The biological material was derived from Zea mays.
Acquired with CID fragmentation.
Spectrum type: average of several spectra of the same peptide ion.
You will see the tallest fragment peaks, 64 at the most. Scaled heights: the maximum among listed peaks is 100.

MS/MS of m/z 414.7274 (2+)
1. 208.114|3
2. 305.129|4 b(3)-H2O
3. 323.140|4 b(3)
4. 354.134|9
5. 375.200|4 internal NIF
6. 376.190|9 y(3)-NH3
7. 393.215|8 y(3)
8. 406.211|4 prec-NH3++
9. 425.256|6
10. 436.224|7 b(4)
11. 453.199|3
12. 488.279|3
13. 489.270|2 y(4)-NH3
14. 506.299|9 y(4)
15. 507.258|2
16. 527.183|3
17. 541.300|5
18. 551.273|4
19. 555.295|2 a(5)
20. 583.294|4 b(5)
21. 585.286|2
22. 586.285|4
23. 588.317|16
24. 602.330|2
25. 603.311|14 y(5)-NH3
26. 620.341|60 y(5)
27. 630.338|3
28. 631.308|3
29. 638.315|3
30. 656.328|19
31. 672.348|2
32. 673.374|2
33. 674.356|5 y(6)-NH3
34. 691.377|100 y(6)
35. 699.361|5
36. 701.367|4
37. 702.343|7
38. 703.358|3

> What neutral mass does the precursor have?
827.440 Da [(m/z − 1.00728) × 2].

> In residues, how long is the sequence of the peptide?
Residues: 7.

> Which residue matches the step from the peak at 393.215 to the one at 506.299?
Observed difference: 113.084. Matching residue: leucine or isoleucine (L/I). Residue mass: 113.084.

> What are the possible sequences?
HANIFAR
Match probability: 99%